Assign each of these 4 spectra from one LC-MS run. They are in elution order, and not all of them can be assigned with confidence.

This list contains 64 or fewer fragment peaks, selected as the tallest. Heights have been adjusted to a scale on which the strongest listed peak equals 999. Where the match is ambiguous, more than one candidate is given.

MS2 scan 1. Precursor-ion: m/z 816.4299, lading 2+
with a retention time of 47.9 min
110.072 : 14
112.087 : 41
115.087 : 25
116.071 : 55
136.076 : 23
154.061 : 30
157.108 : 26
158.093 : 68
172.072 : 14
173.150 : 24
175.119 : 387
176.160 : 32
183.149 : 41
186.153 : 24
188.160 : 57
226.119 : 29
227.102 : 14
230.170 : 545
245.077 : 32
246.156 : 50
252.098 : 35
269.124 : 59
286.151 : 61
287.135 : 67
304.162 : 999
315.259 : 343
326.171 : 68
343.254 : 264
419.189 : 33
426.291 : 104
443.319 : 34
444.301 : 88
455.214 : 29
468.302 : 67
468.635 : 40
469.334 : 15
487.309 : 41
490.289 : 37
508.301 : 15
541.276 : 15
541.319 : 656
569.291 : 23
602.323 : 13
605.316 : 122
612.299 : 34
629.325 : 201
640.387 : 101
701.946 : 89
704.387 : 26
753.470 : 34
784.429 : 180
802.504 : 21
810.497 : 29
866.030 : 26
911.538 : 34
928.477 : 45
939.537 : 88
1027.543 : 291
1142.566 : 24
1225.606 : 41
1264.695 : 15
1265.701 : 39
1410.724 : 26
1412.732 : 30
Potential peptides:
1) [TMT6plex]-IM[Oxidation]N[Deamidated]VIGEPIDER: firm
PTMs: a TMT 6/10/11-plex tag on the N-terminus, oxidation on M2 and deamidation on N3; Bond coverage: 8 of 11; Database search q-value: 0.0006
Ion assignments: y1 175.119; y2 304.162; y3 419.189; y5 629.325; y8 928.477; y9 1027.543; y10 1142.566; b1 343.254; b2 490.289; b3 605.316; b4 704.387; y1-H2O 157.108; y1-NH3 158.093; y2-H2O 286.151; y2-NH3 287.135; y5-NH3 612.299; y11-CH4SO 1225.606; b2-CH4SO 426.291; b3-CH4SO 541.319; b4-CH4SO 640.387; b5-CH4SO 753.470; b6-CH4SO 810.497; b7-CH4SO 939.537; b10-CH4SO 1264.695; a1 315.259; precursor-CH4SO^2 784.429; int(EP) 227.102; int(DE) 245.077; int(PID) 326.171; int(EPID) 455.214; immonium R-NH3 112.087; intact tag 230.170

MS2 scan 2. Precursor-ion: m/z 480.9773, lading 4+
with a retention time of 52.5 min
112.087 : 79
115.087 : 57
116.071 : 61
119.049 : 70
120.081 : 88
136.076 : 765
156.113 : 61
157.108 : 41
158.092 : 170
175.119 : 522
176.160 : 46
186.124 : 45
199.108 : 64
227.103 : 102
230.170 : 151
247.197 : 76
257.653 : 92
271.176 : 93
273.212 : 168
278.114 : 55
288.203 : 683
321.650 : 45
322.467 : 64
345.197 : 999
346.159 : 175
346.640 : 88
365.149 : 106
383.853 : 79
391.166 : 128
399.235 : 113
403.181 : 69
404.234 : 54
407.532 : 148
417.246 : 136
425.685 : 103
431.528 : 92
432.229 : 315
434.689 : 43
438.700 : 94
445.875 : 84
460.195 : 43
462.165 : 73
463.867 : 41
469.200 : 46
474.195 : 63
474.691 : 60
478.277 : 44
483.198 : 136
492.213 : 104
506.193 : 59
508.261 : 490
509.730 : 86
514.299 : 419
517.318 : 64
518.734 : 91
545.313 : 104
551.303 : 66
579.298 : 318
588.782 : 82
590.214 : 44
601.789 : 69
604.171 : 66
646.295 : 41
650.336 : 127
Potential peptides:
1) [TMT6plex]-DYAAYNVLDDPELR and a calcium ion in place of two protons (+37.947 Da), position not fixed by the fragments: good
Ion assignments: y1 175.119; y2 288.203; y3 417.246; y4 514.299; y4^2 257.653; b1 345.197; b2 508.261; b3 579.298; b4 650.336; y1-H2O 157.108; y1-NH3 158.092; y2-NH3 271.176; y3-H2O 399.235; a3 551.303; int(PE-CO) 199.108; int(PE) 227.103; int(YN) 278.114; immonium R-NH3 112.087; immonium Y 136.076; intact tag 230.170

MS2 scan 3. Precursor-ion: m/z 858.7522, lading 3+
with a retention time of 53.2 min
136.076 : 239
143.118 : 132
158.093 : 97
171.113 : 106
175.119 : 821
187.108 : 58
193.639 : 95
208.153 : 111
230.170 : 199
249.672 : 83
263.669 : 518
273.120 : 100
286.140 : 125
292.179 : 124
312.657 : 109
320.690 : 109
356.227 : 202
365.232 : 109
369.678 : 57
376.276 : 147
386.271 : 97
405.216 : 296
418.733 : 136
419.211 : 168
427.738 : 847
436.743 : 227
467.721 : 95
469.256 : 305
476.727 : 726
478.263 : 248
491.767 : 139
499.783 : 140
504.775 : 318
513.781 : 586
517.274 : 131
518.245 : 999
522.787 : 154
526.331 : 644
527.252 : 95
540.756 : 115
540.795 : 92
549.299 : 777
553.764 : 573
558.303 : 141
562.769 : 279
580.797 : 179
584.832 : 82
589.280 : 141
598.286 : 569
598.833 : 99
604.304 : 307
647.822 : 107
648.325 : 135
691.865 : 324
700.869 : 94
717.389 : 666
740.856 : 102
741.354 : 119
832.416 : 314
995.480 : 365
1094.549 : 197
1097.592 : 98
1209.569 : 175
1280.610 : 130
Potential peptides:
1) [TMT6plex]-RGT[Phospho]GGVDTAAVADVYDISNIDR: firm
PTMs: a TMT 6/10/11-plex tag on the N-terminus and phosphorylation on T3; Bond coverage: 17 of 21
Ion assignments: y1 175.119; y4 517.274; y5 604.304; y6 717.389; y7 832.416; y8 995.480; y9 1094.549; y10 1209.569; y11 1280.610; b1 386.271; b1^2 193.639; b3^2 312.657; b5^2 369.678; b6^2 419.211; b7^2 476.727; b8^2 527.252; b9^2 562.769; b10^2 598.286; b11^2 647.822; b13^2 740.856; y1-NH3 158.093; y2-NH3 273.120; b3-H3PO4 526.331; b3-H3PO4^2 263.669; b4-H3PO4^2 292.179; b5-H3PO4^2 320.690; b7-H3PO4^2 427.738; b7-H2O^2 467.721; b8-H3PO4^2 478.263; b8-H2O^2 518.245; b9-H3PO4^2 513.781; b9-H2O^2 553.764; b10-H3PO4 1097.592; b10-H3PO4^2 549.299; b10-H2O^2 589.280; b11-H3PO4^2 598.833; b13-H3PO4^2 691.865; int(AV-CO) 143.118; int(AV) 171.113; int(VAD) 286.140; immonium Y 136.076; intact tag 230.170; b11^2 M+1 648.325; b13^2 M+1 741.354

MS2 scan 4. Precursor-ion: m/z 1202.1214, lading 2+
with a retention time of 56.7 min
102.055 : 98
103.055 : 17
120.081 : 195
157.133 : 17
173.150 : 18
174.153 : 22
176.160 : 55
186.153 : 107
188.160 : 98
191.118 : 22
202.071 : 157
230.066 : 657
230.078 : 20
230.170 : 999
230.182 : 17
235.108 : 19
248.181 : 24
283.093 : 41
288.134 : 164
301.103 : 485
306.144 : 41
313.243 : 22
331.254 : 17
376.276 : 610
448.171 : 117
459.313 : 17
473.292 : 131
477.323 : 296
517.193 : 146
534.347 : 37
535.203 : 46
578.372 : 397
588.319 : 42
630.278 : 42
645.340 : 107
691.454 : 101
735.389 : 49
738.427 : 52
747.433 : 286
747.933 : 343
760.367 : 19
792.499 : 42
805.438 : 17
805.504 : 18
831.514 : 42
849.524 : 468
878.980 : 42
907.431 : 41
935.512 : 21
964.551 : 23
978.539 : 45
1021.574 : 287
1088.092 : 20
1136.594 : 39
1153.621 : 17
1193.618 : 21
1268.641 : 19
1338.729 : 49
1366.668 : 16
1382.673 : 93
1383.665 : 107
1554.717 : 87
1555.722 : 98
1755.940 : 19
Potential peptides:
1) [TMT6plex]-EAFSLFDK[Succinyl]DGDGTITTK[TMT6plex]: fair
Ion assignments: y1 376.276; y2 477.323; y3 578.372; y4 691.454; y5 792.499; y6 849.524; y7 964.551; y8 1021.574; y9 1136.594; b9 1382.673; b11 1554.717; y2-H2O 459.313; y6-H2O 831.514; int(GDG) 230.078; int(AFS-H2O) 288.134; int(AFS) 306.144; immonium E 102.055; immonium F 120.081; intact tag 230.170; b9 M+1 1383.665; b11 M+1 1555.722

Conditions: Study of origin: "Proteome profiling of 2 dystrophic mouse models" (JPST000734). The sample was obtained from Mus musculus. Conditions of this sample: strain: C57BL/6 background; material: tibialis anterior muscle; health: mixed: healthy and Duchenne muscular dystrophy models; time: 16 weeks of age; multiplexed genotypes: wild type, mdx, mdx52 (3 mice each); fraction: IEF fraction 01. Enzyme used for proteolysis: trypsin. MS instrument: Q Exactive | fragmentation: HCD.